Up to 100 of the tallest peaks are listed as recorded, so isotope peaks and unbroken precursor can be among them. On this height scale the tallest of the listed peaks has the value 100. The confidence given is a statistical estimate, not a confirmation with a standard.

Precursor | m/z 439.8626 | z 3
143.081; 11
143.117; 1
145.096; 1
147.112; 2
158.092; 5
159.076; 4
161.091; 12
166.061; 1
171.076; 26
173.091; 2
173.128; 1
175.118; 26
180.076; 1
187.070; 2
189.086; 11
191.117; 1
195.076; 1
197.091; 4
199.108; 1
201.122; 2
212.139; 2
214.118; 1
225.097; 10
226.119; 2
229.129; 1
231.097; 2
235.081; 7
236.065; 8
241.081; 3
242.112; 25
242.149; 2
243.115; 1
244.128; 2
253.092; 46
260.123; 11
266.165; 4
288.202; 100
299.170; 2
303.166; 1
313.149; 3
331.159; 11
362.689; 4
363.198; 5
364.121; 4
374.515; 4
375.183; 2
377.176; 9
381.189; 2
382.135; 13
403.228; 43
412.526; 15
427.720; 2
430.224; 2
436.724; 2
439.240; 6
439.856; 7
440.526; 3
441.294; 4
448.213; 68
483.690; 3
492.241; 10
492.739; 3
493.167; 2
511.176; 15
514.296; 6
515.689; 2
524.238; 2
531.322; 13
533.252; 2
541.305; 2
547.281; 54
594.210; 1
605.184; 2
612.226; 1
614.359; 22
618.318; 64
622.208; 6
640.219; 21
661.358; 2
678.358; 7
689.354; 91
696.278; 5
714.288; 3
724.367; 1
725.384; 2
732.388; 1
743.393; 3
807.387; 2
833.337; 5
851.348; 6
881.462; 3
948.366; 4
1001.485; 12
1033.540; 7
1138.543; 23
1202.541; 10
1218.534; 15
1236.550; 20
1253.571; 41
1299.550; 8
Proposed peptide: N[Deamidated]HEEEM[Oxidation]KDLR
Confidence: very strong
Also possible: n/a
Share of listed intensity explained: 39%; Backbone bonds with an ion: 9 of 9; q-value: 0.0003; Protein's organism: Homo sapiens; Stretches of unproven order: none
Labelled peaks:
m/z 158.092: y1-NH3+
m/z 175.118: y1+
m/z 225.097: a2+
m/z 235.081: b2-H2O+
m/z 236.065: b2-NH3+
m/z 253.092: b2+
m/z 266.165: y4++
m/z 288.202: y2+
m/z 364.121: b3-H2O+
m/z 382.135: b3+
m/z 403.228: y3+
m/z 493.167: b4-H2O+
m/z 511.176: b4+
m/z 514.296: y4-NH3+
m/z 515.689: b8++
m/z 524.238: y8-H2O++
m/z 531.322: y4+
m/z 612.226: a5+
m/z 614.359: y5-CH4SO+
m/z 622.208: b5-H2O+
m/z 640.219: b5+
m/z 678.358: y5+
m/z 851.348: b7-CH4SO+
m/z 1001.485: y8-CH4SO+
m/z 1138.543: y9-CH4SO+
m/z 1202.541: y9+

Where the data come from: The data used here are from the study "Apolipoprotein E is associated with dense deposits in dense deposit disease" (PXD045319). The sample comes from Homo sapiens. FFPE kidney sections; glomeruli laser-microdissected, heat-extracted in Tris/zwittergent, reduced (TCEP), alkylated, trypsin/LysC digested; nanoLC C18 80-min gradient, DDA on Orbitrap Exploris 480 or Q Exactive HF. Cleaved with trypsin.